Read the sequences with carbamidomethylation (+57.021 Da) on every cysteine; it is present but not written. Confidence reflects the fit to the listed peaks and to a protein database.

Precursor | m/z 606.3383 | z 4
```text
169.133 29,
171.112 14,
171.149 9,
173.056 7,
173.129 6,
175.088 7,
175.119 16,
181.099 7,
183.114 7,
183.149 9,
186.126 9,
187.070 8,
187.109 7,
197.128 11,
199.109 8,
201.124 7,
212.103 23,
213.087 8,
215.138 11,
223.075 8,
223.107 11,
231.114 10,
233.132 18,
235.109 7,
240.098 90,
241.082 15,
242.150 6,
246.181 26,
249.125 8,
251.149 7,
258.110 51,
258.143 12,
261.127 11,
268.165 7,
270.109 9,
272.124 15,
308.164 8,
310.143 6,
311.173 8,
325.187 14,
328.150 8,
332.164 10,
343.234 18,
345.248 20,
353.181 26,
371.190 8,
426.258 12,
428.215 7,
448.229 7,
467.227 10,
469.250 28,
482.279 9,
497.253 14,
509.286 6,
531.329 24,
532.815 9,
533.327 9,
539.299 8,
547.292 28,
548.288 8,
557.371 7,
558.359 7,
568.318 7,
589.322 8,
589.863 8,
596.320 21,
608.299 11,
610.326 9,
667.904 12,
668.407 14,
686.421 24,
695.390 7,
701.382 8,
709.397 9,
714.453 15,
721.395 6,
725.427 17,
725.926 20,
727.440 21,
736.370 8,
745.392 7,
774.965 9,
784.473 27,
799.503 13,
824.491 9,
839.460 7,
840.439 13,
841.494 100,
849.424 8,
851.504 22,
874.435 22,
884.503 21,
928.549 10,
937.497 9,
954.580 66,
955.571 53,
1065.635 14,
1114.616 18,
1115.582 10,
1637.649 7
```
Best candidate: FKGDVPTEVDGVLTLHGVSKPVK (prob. 0.99)
Monoisotopic mass: 2421.3268 Da; Mass error: -1.1 ppm; Explained intensity: 17%; Cleavages seen: 12 of 22; Source protein: Polyprenyl-pyrophosphate binding protein (yceI, Q1LJ50); Location: 116-138; Order not fixed by the main ion series: F1-V5, P6-T7, G11-V12, T14-L15, G17-V18, S19-K20, V22-K23
Labelled peaks: 246.181 [y2], 343.234 [y3], 426.258 [y8^2], 533.327 [y10^2], 547.292 [b5], 558.359 [y5], 589.863 [y11^2], 667.904 [y13^2], 668.407 [y13^2+i], 714.453 [y7], 725.427 [y14^2], 725.926 [y14^2+i], 745.392 [b7], 774.965 [y15^2], 851.504 [y8], 874.435 [b8], 1065.635 [y10]

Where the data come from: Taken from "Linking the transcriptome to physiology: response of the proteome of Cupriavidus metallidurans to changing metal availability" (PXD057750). The sample originates from Cupriavidus metallidurans CH34. Sample conditions: medium: Tris-buffered mineral salt medium with sodium gluconate. The proteins were cleaved with trypsin. Fragmentation was carried out by HCD, with Orbitrap Exploris 480 as the instrument.